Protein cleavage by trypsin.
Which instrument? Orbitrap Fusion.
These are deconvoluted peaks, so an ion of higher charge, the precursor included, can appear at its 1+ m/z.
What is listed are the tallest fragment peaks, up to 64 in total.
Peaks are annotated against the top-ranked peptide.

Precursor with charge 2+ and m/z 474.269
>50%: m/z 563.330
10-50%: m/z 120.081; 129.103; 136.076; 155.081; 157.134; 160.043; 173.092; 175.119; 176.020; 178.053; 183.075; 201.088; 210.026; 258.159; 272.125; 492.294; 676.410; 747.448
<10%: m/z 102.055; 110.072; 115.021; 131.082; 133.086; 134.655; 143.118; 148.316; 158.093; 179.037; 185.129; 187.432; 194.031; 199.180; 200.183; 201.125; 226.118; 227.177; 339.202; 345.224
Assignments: 563.330: y(5), 492.294: y(4), 175.119: y(1), 173.092: a(2), 157.134: int(AI-CO), 747.448: y(7), 120.081: F immonium, 201.088: b(2), 183.075: b(2)-H2O, 676.410: y(6), 272.125: b(3), 345.224: y(3), 185.129: int(AI), 158.093: y(1)-NH3, 102.055: a(1)
Proposed sequence: EAAIAFGIR
Reliability: 99%
Modifications: none
Molecular formula: C43H70N12O12
Share of listed intensity explained: 59%
Backbone bonds with an ion: 6 of 8
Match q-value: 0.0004
Order not shown by the fragments: E1-A2, G7-I8